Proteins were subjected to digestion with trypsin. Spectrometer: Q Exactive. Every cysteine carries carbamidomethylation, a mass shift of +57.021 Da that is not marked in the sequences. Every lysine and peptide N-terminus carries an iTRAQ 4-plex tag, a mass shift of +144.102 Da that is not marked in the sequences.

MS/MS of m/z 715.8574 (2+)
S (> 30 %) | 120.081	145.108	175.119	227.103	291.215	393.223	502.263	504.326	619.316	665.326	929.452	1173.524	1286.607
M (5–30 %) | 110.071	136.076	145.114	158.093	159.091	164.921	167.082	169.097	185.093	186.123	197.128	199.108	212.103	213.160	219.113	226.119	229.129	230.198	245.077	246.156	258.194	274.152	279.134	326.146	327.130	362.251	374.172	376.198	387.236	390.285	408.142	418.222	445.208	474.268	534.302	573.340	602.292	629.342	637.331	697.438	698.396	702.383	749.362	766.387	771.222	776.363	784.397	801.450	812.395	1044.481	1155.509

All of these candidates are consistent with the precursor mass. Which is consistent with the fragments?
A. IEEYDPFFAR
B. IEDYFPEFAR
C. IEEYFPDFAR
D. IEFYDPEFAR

The peptide is IEDYFPEFAR (B). How many b and y ions does each candidate match? 7 for A, 13 for B, 7 for C and 10 for D.

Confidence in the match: confident, 99%
Annotated peaks:
y7	929.45
y1	175.12
b3	502.26
y9	1173.52
tag ion	145.11
y5	619.32
imm(F)	120.08
b4	665.33
y3	393.22
int(PE)	227.10
imm(Y)	136.08
y8	1044.48
int(FPE)	374.17
y5-NH3	602.29
y6	766.39
b5	812.40
b1	258.19
b2	387.24
y1-NH3	158.09
a4	637.33
y2-NH3	229.13
y3-NH3	376.20
a3	474.27
a1	230.20
y2	246.16
int(PEFA)	445.21
int(FA)	219.11
int(PE-CO)	199.11
a5	784.40
y9-H2O	1155.51
y6-NH3	749.36
int(ED)	245.08
int(EDY)	408.14